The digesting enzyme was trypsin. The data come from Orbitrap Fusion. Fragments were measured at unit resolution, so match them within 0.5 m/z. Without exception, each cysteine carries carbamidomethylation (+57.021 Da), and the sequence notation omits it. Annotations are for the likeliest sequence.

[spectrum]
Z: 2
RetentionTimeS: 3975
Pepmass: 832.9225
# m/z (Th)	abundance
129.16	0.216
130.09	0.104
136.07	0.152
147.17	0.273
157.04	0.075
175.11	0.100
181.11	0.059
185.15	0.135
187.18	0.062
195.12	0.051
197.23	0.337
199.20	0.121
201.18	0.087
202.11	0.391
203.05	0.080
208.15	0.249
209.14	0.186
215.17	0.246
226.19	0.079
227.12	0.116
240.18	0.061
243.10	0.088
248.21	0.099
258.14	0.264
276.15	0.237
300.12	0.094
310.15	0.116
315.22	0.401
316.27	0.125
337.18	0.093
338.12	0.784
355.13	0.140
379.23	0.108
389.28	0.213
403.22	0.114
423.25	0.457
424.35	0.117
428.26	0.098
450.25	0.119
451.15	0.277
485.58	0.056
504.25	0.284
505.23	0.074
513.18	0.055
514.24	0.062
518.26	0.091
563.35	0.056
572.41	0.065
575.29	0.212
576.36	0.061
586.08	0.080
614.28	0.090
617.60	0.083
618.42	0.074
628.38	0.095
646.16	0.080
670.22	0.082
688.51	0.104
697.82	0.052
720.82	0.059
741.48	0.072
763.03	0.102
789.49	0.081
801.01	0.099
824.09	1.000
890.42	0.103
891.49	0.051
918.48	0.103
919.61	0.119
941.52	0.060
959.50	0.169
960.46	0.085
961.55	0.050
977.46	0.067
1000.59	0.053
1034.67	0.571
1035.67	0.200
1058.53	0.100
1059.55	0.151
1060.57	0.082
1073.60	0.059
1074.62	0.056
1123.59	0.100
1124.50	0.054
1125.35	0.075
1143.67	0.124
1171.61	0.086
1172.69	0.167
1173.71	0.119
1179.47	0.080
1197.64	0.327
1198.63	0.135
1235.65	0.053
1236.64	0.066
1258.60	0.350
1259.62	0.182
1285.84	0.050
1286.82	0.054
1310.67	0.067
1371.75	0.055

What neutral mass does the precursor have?
Taking the proton mass 1.00728 off the m/z and then multiplying by 2 gives 1663.830 Da.

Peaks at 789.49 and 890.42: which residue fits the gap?
The gap is 100.93, which matches threonine (T), residue mass 101.05.

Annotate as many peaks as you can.
824.09 -> prec-H2O++, 338.12 -> b3-NH3+, 1034.67 -> y10+, 1258.60 -> b12-H2O+, 1197.64 -> y11+, 504.25 -> y4+, 147.17 -> y1+, 258.14 -> y2-H2O+, 208.15 -> b2-H2O+, 276.15 -> y2+, 129.16 -> y1-H2O+, 389.28 -> y3+, 575.29 -> y5+, 1035.67 -> y10+ 13C, 959.50 -> b9-H2O+ or y9-H2O+, 136.07 -> Y immonium, 355.13 -> b3+, 1198.63 -> y11+ 13C, 1143.67 -> b11-H2O+, 450.25 -> b4-H2O+, 688.51 -> y6+ or b6+, 890.42 -> y8+, 337.18 -> b3-H2O+, 614.28 -> b5-NH3+, 789.49 -> y7+, 226.19 -> b2+, 505.23 -> y4+ 13C, 1310.67 -> y12+, 576.36 -> y5+ 13C, 1073.60 -> b10-NH3+, 1371.75 -> b13-H2O+, 891.49 -> y8+ 13C

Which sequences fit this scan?
QPEIYGSTTLADIEK - 0.99

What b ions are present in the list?
b2 and b3.

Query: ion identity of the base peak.
For m/z 824.09, the assignment is prec-H2O++: the whole peptide after loss of water.